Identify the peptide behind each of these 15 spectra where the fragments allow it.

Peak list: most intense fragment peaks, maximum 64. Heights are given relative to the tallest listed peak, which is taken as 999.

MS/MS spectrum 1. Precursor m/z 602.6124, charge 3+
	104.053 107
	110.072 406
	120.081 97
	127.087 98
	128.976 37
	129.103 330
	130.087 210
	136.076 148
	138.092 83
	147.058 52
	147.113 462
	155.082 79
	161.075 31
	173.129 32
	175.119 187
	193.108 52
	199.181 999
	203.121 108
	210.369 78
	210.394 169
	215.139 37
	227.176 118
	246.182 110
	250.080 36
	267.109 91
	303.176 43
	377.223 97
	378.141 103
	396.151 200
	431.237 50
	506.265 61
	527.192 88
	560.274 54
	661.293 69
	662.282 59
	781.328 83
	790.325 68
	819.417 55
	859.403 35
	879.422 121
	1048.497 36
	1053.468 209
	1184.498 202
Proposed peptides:
1. LIEEHMC[+71.0371]SSAQEMVK: fairly high, 90%
Organism: Bacillus subtilis
Interpreted peaks:
m/z 104.053: imm. M
m/z 110.072: imm. H
m/z 129.103: y1-H2O
m/z 130.087: y1-NH3
m/z 147.113: y1
m/z 199.181: a2
m/z 227.176: b2
m/z 246.182: y2
m/z 267.109: int. EH
m/z 377.223: y3
m/z 378.141: int. EEH-H2O
m/z 396.151: int. EEH
m/z 506.265: y4
m/z 527.192: int. EEHM
m/z 661.293: y11 2+
m/z 781.328: y13-H2O 2+
m/z 790.325: y13 2+
m/z 879.422: y8
m/z 1053.468: y9
m/z 1184.498: y10

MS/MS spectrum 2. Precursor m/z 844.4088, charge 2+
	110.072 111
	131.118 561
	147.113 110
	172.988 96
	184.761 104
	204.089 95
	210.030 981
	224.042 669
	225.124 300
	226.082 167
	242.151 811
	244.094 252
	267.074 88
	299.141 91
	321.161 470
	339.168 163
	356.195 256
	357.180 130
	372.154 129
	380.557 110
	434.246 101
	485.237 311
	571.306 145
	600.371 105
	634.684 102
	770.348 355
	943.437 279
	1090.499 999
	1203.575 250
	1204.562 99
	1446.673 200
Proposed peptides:
1. IQNEIFENEHIC[+71.0371]K: fairly high, 90%
Organism: Bacillus subtilis
Interpreted peaks:
m/z 110.072: imm. H
m/z 147.113: y1
m/z 225.124: b2-NH3
m/z 226.082: int. NE-H2O
m/z 242.151: b2
m/z 244.094: int. NE
m/z 321.161: y2
m/z 339.168: b3-NH3
m/z 356.195: b3
m/z 357.180: int. NEI
m/z 372.154: int. QNE
m/z 434.246: y3
m/z 485.237: b4
m/z 571.306: y4
m/z 943.437: y7
m/z 1090.499: y8
m/z 1203.575: y9
m/z 1446.673: y11

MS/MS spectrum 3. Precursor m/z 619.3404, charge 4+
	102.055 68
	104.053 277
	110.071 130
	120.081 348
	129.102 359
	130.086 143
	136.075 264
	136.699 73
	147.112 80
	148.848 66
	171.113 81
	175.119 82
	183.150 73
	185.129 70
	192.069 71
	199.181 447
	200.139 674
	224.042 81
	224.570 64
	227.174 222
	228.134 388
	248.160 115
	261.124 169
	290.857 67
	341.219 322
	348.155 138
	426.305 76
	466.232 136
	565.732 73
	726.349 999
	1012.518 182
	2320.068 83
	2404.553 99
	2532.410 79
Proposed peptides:
1. ILNIASEAGVKPLPTMIPYSMTK: fairly high, 90%
Theoretical neutral mass: 2473.3324 Da
Mass error: +0.0 ppm
Organism: Bacillus subtilis
Interpreted peaks:
m/z 102.055: imm. E
m/z 104.053: imm. M
m/z 129.102: y1-H2O
m/z 130.086: y1-NH3
m/z 136.075: imm. Y
m/z 147.112: y1
m/z 185.129: int. IA
m/z 199.181: a2
m/z 200.139: int. LN-CO
m/z 227.174: b2
m/z 228.134: int. LN
m/z 248.160: y2
m/z 261.124: int. PY
m/z 341.219: b3
m/z 348.155: int. PYS
m/z 466.232: y4
m/z 726.349: y6

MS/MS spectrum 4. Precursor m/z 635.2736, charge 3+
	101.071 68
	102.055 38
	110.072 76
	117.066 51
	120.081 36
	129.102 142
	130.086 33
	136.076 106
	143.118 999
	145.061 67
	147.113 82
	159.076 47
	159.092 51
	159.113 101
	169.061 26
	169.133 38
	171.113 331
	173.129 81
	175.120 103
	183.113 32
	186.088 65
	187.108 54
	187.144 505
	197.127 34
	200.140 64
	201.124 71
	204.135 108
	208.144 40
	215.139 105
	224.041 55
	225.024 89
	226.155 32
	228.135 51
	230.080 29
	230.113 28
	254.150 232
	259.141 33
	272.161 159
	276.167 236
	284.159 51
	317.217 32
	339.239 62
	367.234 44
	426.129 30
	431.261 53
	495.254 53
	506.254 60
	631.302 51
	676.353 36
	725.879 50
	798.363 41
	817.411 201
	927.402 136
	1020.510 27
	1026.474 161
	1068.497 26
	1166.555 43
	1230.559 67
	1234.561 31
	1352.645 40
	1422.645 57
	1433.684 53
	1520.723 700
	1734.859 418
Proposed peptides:
1. SGNDNWYM[Oxidation]LSMEERR: very low, 30%
2. SGNDNWYMLSM[Oxidation]EERR: very low, 30%
Interpreted peaks (best match):
m/z 102.055: imm. E
m/z 117.066: a2
m/z 136.076: imm. Y
m/z 145.061: b2
m/z 159.092: imm. W
m/z 175.120: y1
m/z 1166.555: y9-CH4SO
m/z 1230.559: y9
m/z 1352.645: y10-CH4SO

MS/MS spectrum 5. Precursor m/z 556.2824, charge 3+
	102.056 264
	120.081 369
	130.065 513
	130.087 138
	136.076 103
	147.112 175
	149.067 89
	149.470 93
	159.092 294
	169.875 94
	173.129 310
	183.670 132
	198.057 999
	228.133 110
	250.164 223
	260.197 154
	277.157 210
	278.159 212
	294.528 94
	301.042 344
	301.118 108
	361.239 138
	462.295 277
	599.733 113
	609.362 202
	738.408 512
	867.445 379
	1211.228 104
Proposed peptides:
1. LNGEWSLEEFTTLK: high, 99%
Theoretical neutral mass: 1665.8250 Da
Mass error: +0.2 ppm
Organism: Bacillus subtilis
Interpreted peaks:
m/z 102.056: imm. E
m/z 120.081: imm. F
m/z 130.087: y1-NH3
m/z 147.112: y1
m/z 159.092: imm. W
m/z 228.133: b2
m/z 260.197: y2
m/z 361.239: y3
m/z 462.295: y4
m/z 609.362: y5
m/z 738.408: y6
m/z 867.445: y7

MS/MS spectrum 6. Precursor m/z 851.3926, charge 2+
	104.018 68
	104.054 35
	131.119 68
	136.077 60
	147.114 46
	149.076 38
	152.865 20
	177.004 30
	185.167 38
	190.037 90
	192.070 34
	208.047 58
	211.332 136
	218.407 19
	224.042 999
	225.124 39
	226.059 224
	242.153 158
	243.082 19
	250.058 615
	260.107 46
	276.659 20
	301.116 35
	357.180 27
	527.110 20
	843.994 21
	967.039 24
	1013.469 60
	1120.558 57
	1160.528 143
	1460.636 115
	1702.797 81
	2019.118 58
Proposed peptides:
1. LQDGQFSEC[+71.0371]DLTFK: fairly high, 90%
Organism: Bacillus subtilis
Interpreted peaks:
m/z 147.114: y1
m/z 225.124: b2-NH3
m/z 242.153: b2
m/z 357.180: b3
m/z 1013.469: y8
m/z 1160.528: y9
m/z 1460.636: y12

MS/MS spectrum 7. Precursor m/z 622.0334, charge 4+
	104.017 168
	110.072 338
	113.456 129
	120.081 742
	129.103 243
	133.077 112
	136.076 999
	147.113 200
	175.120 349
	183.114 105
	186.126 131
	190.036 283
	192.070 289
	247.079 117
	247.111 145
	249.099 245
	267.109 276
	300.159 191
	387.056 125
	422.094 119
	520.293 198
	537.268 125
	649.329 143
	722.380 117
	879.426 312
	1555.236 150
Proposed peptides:
1. EHPARDM[Oxidation]QDSFYITEETLMR: fairly high, 90%
Theoretical neutral mass: 2484.1050 Da
Mass error: -0.2 ppm
Organism: Bacillus subtilis
Interpreted peaks:
m/z 110.072: imm. H
m/z 120.081: imm. F
m/z 136.076: imm. Y
m/z 175.120: y1
m/z 249.099: b2-H2O
m/z 267.109: b2
m/z 520.293: y4
m/z 649.329: y5
m/z 879.426: y7

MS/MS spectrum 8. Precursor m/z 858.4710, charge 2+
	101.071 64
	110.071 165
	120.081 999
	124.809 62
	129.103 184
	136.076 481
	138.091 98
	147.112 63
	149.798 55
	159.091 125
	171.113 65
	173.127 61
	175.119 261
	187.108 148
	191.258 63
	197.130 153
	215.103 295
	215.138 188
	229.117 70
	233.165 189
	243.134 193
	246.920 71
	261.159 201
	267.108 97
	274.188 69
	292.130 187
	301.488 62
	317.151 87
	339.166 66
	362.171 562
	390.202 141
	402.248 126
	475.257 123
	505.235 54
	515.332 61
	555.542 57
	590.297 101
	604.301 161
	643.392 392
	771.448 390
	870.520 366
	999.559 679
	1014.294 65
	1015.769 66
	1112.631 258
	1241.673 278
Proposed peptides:
1. DVFLEIEVQGALQVR: high, 99%
Theoretical neutral mass: 1714.9254 Da
Mass error: +1.2 ppm
Organism: Bacillus subtilis
Interpreted peaks:
m/z 101.071: imm. Q
m/z 120.081: imm. F
m/z 175.119: y1
m/z 187.108: a2
m/z 215.103: b2
m/z 215.138: int. LE-CO
m/z 229.117: int. EV
m/z 233.165: int. FL-CO
m/z 243.134: int. LE
m/z 261.159: int. FL
m/z 274.188: y2
m/z 362.171: b3
m/z 390.202: int. FLE
m/z 402.248: y3
m/z 475.257: b4
m/z 515.332: y4
m/z 604.301: b5
m/z 643.392: y6
m/z 771.448: y7
m/z 870.520: y8
m/z 999.559: y9
m/z 1112.631: y10
m/z 1241.673: y11

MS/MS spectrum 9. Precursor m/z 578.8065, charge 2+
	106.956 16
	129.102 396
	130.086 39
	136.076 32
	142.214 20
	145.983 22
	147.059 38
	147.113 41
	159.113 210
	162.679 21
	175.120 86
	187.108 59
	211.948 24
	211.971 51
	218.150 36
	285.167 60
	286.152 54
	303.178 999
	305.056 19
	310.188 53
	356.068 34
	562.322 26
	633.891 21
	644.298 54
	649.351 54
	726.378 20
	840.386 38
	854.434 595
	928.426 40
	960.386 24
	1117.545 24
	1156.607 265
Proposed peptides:
1. SVIGRPEDQR: fairly high, 90%
Theoretical neutral mass: 1155.5996 Da
Mass error: -1.0 ppm
Organism: Bacillus subtilis
Interpreted peaks:
m/z 159.113: a2
m/z 175.120: y1
m/z 187.108: b2
m/z 285.167: y2-H2O
m/z 286.152: y2-NH3
m/z 303.178: y2
m/z 644.298: y5
m/z 840.386: y7-NH3
m/z 854.434: b8
m/z 1156.607: p

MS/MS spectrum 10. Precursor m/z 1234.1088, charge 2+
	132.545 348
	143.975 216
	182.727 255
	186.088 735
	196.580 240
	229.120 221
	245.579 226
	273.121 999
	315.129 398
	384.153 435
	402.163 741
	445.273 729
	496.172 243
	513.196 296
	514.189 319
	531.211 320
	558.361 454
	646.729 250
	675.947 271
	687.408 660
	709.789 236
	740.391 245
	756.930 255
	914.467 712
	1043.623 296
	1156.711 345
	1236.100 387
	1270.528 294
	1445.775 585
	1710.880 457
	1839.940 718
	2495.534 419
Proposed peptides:
1. ESGQEVETYSDSIELIELGQIK: low, 60%
Interpreted peaks:
m/z 273.121: int. SGQ
m/z 315.129: int. GQE
m/z 384.153: b4-H2O
m/z 402.163: b4
m/z 445.273: y4
m/z 513.196: b5-H2O
m/z 531.211: b5
m/z 558.361: y5
m/z 687.408: y6

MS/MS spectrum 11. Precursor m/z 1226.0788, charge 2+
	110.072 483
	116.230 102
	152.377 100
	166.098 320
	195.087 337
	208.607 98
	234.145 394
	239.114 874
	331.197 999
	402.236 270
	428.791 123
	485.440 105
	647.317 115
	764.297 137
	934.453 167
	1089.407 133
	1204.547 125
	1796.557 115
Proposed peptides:
1. HTPFASLSDDFADISVTC[+71.0371]AAPSK: fairly high, 90%
Organism: Bacillus subtilis
Interpreted peaks:
m/z 110.072: imm. H
m/z 234.145: y2
m/z 239.114: b2
m/z 331.197: y3
m/z 402.236: y4
m/z 647.317: y6
m/z 934.453: y9

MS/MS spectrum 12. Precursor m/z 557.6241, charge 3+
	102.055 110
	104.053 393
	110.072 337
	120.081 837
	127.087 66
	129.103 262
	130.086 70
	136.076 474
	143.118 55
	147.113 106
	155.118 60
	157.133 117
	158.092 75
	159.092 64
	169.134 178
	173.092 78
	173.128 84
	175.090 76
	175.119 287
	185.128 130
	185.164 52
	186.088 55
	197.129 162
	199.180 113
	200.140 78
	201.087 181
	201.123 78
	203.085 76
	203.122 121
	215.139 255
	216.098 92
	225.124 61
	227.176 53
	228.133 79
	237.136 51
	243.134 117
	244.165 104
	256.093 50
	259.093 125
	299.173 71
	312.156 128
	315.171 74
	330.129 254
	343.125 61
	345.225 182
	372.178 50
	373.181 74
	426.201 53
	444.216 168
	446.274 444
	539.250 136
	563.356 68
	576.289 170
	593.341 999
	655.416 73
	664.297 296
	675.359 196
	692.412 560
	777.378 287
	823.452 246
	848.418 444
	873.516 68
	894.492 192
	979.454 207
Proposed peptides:
1. KADEYGIAMVFTGIR: high, 99%
Theoretical neutral mass: 1669.8498 Da
Mass error: +0.4 ppm
Organism: Bacillus subtilis
Interpreted peaks:
m/z 102.055: imm. E
m/z 104.053: imm. M
m/z 120.081: imm. F
m/z 136.076: imm. Y
m/z 157.133: int. IA-CO
m/z 158.092: y1-NH3
m/z 175.090: int. AM-CO
m/z 175.119: y1
m/z 185.128: int. IA
m/z 200.140: b2
m/z 203.085: int. AM
m/z 315.171: b3
m/z 345.225: y3
m/z 426.201: b4-H2O
m/z 444.216: b4
m/z 446.274: y4
m/z 593.341: y5
m/z 664.297: b6
m/z 692.412: y6
m/z 777.378: b7
m/z 823.452: y7
m/z 848.418: b8
m/z 894.492: y8
m/z 979.454: b9

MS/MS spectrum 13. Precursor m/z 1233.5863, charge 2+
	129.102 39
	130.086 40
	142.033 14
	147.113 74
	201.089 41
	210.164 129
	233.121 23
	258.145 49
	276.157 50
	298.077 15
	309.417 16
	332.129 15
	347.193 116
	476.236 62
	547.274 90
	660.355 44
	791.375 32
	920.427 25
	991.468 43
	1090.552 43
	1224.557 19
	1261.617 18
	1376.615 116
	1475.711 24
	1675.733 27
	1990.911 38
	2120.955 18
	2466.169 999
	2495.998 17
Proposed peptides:
1. TGTQSVDRESLSDVAEMLAEAEK: fairly high, 90%
Theoretical neutral mass: 2465.1592 Da
Mass error: -0.5 ppm
Organism: Bacillus subtilis
Interpreted peaks:
m/z 129.102: y1-H2O
m/z 130.086: y1-NH3
m/z 147.113: y1
m/z 258.145: y2-H2O
m/z 276.157: y2
m/z 332.129: int. AEM
m/z 347.193: y3
m/z 476.236: y4
m/z 547.274: y5
m/z 660.355: y6
m/z 920.427: y8
m/z 991.468: y9
m/z 1090.552: y10
m/z 1224.557: p-H2O 2+
m/z 1261.617: b12
m/z 1376.615: b13
m/z 1475.711: b14
m/z 1990.911: b19
m/z 2466.169: p

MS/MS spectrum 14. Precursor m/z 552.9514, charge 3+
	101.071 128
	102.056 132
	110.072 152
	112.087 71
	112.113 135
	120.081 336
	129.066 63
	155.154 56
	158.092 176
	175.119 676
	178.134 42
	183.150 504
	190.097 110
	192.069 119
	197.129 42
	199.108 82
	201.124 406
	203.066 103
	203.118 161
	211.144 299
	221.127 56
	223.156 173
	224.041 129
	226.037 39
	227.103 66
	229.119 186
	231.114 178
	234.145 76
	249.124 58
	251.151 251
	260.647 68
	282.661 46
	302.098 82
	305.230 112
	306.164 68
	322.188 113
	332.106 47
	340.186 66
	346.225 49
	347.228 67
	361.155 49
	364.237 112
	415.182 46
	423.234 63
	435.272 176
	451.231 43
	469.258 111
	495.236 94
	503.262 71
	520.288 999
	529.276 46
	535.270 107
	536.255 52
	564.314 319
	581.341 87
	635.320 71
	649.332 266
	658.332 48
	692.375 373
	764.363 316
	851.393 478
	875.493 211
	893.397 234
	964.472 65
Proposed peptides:
1. HIIAEQISDEPTFR picked at isotope +1: fairly high, 90%
Theoretical neutral mass: 1654.8315 Da
Interpreted peaks:
m/z 101.071: imm. Q
m/z 102.056: imm. E
m/z 110.072: imm. H
m/z 112.087: imm. R-NH3
m/z 120.081: imm. F
m/z 158.092: y1-NH3
m/z 175.119: y1
m/z 199.108: int. PT
m/z 201.124: int. IS
m/z 203.066: int. SD
m/z 203.118: y3-H2O 2+
m/z 221.127: int. TF-CO
m/z 223.156: a2
m/z 227.103: int. EP
m/z 231.114: int. TF-H2O
m/z 249.124: int. TF
m/z 251.151: b2
m/z 260.647: y4 2+
m/z 282.661: b5 2+
m/z 322.188: y2
m/z 332.106: int. SDE
m/z 346.225: b3-H2O
m/z 364.237: b3
m/z 423.234: y3
m/z 435.272: b4
m/z 503.262: y4-NH3
m/z 520.288: y4
m/z 564.314: b5
m/z 649.332: y5
m/z 692.375: b6
m/z 764.363: y6
m/z 851.393: y7
m/z 964.472: y8

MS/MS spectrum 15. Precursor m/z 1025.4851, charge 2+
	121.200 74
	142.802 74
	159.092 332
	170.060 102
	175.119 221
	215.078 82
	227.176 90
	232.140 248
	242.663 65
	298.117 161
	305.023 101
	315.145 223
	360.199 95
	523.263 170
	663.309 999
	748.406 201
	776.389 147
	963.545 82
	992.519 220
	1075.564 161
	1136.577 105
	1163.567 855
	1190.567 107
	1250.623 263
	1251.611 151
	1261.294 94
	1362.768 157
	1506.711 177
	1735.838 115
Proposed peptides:
1. WQASASQTDWLLPEFDR: fairly high, 90%
Theoretical neutral mass: 2048.9592 Da
Mass error: -1.7 ppm
Organism: Bacillus subtilis
Interpreted peaks:
m/z 159.092: imm. W
m/z 175.119: y1
m/z 227.176: int. LL
m/z 298.117: b2-NH3
m/z 315.145: b2
m/z 663.309: y5
m/z 776.389: y6
m/z 1075.564: y8
m/z 1190.567: y9
m/z 1506.711: y12
m/z 1735.838: y15

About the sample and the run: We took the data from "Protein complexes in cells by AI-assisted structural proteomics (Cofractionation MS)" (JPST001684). Sample: Bacillus subtilis subsp. subtilis str. 168. The study maps protein–protein interactions in Bacillus subtilis by combining in-cell crosslinking MS, co-fractionation MS and AlphaFold-Multimer structure prediction. In this co-fractionation dataset, lysates of cells crosslinked in vivo with DSSO and of untreated cells (three replicates each) were separated by size exclusion chromatography and fractions analysed by label-free LC-MS/MS to compare co-elution profiles. Proteins were digested with trypsin. Instrument for these spectra: Q Exactive.